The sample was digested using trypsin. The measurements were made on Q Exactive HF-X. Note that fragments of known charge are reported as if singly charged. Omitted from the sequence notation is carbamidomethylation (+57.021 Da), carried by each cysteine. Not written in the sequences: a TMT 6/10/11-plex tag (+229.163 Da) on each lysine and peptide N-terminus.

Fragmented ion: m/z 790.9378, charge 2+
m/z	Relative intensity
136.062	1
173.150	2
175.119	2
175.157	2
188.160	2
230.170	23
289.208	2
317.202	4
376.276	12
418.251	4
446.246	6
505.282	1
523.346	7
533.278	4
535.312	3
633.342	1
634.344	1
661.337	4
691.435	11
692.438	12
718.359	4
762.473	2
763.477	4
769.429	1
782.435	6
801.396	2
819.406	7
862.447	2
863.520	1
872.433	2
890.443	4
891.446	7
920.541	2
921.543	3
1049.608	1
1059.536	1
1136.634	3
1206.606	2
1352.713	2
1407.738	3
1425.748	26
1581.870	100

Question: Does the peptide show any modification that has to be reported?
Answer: Modifications to report: none.

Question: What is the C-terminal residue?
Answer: K, lysine.

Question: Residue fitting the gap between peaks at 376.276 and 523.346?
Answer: The spacing comes out at 147.070. That corresponds to phenylalanine (F), residue mass 147.068.

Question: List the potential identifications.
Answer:
- SESQGTAPAFK - 99%

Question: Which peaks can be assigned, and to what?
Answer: y1 +K 376.276, y2 +F 523.346, y4 +PA 691.435, y5 +A 762.473, y6 +T 863.520, y7 +G 920.541, b1 +S 317.202, b2 +E 446.246, b3 +S 533.278, b4 +Q 661.337, b5 +G 718.359, b6 +T 819.406, b7 +A 890.443, b6-H2O 801.396, b7-H2O 872.433, a1 289.208, a2 418.251, a3 505.282, a4 633.342, a7 862.447, cleaved tag 230.170